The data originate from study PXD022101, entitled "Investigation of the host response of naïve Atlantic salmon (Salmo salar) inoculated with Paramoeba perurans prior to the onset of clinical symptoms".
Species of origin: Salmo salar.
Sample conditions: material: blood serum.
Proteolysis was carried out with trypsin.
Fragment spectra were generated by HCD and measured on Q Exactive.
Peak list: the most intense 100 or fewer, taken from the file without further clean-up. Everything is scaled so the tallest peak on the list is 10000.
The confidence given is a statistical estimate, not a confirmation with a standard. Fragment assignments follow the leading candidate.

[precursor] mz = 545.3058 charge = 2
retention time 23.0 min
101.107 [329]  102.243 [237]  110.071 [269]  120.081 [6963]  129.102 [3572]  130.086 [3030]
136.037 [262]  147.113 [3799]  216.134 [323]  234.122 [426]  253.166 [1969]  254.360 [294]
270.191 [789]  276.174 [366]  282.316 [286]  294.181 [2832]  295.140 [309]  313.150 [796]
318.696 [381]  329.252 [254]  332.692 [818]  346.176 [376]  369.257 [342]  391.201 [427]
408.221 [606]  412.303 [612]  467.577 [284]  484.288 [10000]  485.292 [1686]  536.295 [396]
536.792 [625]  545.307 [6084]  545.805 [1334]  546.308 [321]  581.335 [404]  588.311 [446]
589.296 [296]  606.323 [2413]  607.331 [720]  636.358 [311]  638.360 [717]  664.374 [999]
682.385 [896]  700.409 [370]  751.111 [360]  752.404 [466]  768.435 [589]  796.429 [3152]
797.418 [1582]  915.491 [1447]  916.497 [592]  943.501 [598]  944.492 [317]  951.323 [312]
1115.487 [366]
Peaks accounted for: 101.107 imm. K, 120.081 imm. F, 129.102 y1-H2O, 130.086 y1-NH3, 147.113 y1, 253.166 b2-NH3, 270.191 b2, 294.181 y2, 295.140 internal PTN-H2O, 313.150 internal PTN, 332.692 b6-H2O 2+, 369.257 b3, 391.201 y3-NH3, 408.221 y3, 484.288 b4, 485.292 b4 13C, 536.295 parent-H2O 2+, 536.792 parent-NH3 2+, 545.307 parent 2+, 545.805 parent 2+ 13C, 546.308 parent 2+ 13C2, 581.335 b5, 588.311 y5-H2O, 589.296 y5-NH3, 606.323 y5, 607.331 y5 13C, 664.374 b6-H2O, 682.385 b6, 768.435 a7, 796.429 b7, 943.501 b8
Match: LRVDPTNFK
Certainty: very strong, 99%
Other contenders: none
Mass error: -0.7 ppm
Backbone bonds with an ion: 7 of 8
Precursor neutral mass: 1088.597 Da
Order taken from the database: L1-R2